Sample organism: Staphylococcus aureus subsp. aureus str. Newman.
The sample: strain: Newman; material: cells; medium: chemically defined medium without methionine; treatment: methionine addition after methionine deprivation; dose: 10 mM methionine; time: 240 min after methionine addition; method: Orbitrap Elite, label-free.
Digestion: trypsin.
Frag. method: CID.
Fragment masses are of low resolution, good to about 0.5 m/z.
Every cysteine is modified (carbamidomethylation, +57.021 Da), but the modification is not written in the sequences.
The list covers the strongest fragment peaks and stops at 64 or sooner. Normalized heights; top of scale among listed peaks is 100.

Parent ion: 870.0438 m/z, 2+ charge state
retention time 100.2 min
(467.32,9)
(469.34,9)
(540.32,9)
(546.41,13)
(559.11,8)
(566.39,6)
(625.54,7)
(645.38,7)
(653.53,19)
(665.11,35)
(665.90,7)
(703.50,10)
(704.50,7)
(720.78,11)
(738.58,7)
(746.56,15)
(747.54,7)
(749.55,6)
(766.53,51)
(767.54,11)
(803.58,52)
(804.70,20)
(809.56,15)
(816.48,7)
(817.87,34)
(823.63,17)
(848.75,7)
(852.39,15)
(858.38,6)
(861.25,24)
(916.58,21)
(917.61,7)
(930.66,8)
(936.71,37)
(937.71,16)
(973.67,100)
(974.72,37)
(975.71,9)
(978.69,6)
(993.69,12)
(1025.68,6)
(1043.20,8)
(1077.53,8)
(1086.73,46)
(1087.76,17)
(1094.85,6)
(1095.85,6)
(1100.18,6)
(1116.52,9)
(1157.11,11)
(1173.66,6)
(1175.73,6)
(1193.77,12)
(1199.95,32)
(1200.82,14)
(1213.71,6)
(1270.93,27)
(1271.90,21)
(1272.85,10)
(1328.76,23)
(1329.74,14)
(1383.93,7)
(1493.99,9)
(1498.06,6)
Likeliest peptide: KLNIALLGLGTVGSGVVK [99%]
Modifications: none; Molecular formula: C79H143N21O22; Bonds covered: 12 of 17; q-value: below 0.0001; Source protein: Homoserine dehydrogenase (metL, A0A0H3K8E1); Protein positions: 3-20; Species: Staphylococcus aureus; Residues whose order the peaks leave open: K1-L2, G13-V16, V17-K18
Marked peaks:
469.34 → b4
540.32 → b5
546.41 → y6
625.54 → a6
645.38 → y7
653.53 → b6
738.58 → a7
746.56 → y8
747.54 → y8 M+1
766.53 → b7
767.54 → b7 M+1
803.58 → y9
804.70 → y9 M+1
823.63 → b8
861.25 → precursor-H2O^2
916.58 → y10
917.61 → y10 M+1
936.71 → b9
937.71 → b9 M+1
973.67 → y11
974.72 → y11 M+1
993.69 → b10
1086.73 → y12
1087.76 → y12 M+1
1094.85 → b11
1175.73 → b12-H2O
1193.77 → b12
1199.95 → y13
1200.82 → y13 M+1
1270.93 → y14
1271.90 → y14 M+1
1383.93 → y15
1493.99 → b16
1498.06 → y16